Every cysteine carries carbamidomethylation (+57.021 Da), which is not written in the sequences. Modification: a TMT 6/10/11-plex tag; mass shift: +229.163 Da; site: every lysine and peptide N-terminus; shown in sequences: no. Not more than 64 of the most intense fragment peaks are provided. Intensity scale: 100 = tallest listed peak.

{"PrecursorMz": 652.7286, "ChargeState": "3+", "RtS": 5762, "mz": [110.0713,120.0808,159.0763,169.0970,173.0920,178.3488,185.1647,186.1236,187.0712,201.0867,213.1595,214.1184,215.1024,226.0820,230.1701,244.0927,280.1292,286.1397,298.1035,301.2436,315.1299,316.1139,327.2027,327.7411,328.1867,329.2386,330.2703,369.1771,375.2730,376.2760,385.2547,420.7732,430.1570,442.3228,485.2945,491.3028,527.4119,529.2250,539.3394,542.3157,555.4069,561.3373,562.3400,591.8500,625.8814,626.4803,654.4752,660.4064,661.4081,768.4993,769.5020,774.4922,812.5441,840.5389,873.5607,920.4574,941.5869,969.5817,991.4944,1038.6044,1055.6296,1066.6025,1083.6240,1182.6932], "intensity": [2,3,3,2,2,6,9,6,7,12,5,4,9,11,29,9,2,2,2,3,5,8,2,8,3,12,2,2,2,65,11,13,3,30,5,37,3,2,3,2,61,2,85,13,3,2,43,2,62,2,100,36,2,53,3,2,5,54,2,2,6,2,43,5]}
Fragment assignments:
y1 376.28
y2 491.30
y3 562.34
y4 661.41
y5 774.49
y6 873.56
b1 329.24
b2 442.32
b3 555.41
b4 654.48
b5 769.50
b6 840.54
b7 969.58
b8 1083.62
b9 1182.69
b8-NH3 1066.60
a1 301.24
a3 527.41
a4 626.48
a6 812.54
a7 941.59
a8 1055.63
int(DA-CO) 159.08
int(AE-CO) 173.09
int(IV-CO) 185.16
int(NV-CO) 186.12
int(DA) 187.07
int(AE) 201.09
int(IV) 213.16
int(NV) 214.12
int(VD) 215.10
int(EN-H2O) 226.08
int(EN) 244.09
int(VDA) 286.14
int(DAE-H2O) 298.10
int(AEN) 315.13
int(DAE) 316.11
int(NVL) 327.20
int(IVD) 328.19
int(DAEN) 430.16
intact tag 230.17
Top candidate: VIIVDAENVLVADK
Assignment confidence: 99%
Modified residues: only the fixed ones
Formula: C83[13C]8H156N18[15N]2O26
Precursor error: -3.5 ppm
Order taken from the database: none

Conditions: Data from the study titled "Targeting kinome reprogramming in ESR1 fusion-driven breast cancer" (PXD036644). The study's record names Homo sapiens and Mus musculus. The sample: material: patient-derived xenograft tumor; clinical group: ER-positive breast cancer; fraction: 05. Digestion of the proteins employed trypsin. Instrument = LTQ Orbitrap; fragmentation = HCD.